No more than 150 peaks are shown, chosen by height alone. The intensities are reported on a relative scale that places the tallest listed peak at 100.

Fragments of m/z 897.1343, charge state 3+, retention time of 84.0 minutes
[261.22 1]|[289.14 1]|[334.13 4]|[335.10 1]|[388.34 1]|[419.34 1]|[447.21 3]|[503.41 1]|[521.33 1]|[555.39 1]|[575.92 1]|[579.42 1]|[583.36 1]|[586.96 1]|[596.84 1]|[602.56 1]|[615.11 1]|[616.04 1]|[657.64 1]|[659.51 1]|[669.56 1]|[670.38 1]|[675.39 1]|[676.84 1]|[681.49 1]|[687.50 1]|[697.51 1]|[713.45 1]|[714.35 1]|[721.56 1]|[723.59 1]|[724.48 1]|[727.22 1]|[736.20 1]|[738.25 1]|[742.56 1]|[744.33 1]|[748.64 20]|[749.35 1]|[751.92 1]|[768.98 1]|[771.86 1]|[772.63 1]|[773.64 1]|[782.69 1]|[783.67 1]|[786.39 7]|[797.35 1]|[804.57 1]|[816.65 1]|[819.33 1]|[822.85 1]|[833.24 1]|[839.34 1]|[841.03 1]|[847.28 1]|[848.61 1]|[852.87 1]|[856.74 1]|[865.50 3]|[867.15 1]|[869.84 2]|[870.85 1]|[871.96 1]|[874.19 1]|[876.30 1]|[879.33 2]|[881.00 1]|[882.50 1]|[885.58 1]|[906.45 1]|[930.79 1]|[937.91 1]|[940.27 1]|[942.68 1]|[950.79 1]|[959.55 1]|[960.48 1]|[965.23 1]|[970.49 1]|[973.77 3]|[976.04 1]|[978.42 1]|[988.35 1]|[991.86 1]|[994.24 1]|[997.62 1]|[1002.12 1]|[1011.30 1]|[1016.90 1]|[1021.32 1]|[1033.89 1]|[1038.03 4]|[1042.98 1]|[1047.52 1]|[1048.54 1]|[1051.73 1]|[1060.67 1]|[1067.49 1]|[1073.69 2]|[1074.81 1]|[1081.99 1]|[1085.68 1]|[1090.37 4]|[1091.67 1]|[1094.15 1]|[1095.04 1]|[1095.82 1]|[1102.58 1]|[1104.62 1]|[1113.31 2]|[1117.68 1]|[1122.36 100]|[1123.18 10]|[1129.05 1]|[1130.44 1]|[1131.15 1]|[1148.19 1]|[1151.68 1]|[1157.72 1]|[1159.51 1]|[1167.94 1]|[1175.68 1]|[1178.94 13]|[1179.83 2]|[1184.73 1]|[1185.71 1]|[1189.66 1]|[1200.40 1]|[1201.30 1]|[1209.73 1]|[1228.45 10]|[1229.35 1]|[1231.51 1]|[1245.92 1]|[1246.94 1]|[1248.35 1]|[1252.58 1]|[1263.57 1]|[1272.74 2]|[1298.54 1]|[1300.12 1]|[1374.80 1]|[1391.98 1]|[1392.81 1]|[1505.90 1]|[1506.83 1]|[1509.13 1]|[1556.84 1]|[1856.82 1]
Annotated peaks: 334.13 -> b3, 447.21 -> b4, 748.64 -> y20^3, 786.39 -> y21^3, 973.77 -> y17^2, 1113.31 -> y20-H2O^2, 1122.36 -> y20^2, 1178.94 -> y21^2, 1228.45 -> y22^2
Best candidate: AYVLPAEANLM(ox)AVTHYLEALDLQK
Confidence: highly likely, 90%
Other candidates: nothing close
PTMs: oxidation on M11
Monoisotopic mass: 2688.3833 Da
Error: -0.8 ppm
Explained intensity: 59%
Backbone bonds with an ion: 4 of 23
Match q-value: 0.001
Stretches of unproven order: A1-Y2, P5-E7, A8-K24

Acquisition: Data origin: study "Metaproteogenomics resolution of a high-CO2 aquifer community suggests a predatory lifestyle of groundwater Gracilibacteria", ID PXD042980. Digest: trypsin. Instrument: LTQ Orbitrap Elite (fragmentation by CID). Fragment masses are of low resolution, good to about 0.5 m/z.